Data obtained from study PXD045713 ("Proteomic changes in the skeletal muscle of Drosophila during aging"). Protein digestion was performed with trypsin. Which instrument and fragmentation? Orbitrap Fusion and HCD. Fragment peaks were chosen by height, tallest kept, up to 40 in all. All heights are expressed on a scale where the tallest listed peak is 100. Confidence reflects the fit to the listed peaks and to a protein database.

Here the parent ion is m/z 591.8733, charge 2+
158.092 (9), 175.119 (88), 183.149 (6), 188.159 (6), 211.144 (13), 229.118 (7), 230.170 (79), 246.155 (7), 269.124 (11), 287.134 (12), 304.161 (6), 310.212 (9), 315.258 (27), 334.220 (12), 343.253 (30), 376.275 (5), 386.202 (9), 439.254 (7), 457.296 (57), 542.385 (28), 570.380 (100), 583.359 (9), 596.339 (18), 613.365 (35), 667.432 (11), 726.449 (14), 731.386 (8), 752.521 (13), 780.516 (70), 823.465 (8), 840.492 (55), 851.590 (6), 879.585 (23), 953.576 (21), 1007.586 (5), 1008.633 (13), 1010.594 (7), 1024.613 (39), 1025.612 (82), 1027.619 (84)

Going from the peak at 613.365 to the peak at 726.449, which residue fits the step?
A difference of 113.084 is observed; it matches leucine or isoleucine (L/I), residue mass 113.084.

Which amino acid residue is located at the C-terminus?
Arginine, symbol R.

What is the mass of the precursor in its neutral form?
It comes to 1181.732 Da, via (m/z − 1.00728) × 2.

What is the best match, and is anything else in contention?
1. [TMT6plex]-INLPLVER 99%

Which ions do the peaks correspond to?
158.09 y1-NH3
175.12 y1
183.15 int(LP-CO)
211.14 int(LP)
229.12 int(VE)
230.17 tag ion
287.13 y2-NH3
304.16 y2
310.21 int(PLV)
315.26 a1
343.25 b1
386.20 y3-NH3
439.25 int(PLVE)
457.30 b2
542.39 a3
570.38 b3
583.36 prec-NH3^2+
596.34 y5-NH3
613.37 y5
667.43 b4
726.45 y6
752.52 a5
780.52 b5
823.47 y7-NH3
840.49 y7
851.59 a6
879.59 b6
1008.63 b7

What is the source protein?
GH02222p (CG8586, Q8MSK6), residues 339 to 346; number of other genes with the same peptide: 1.

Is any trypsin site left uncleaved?
There are none.

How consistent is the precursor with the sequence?
m/z calculated: 591.8740. Resulting error: -1.2 ppm.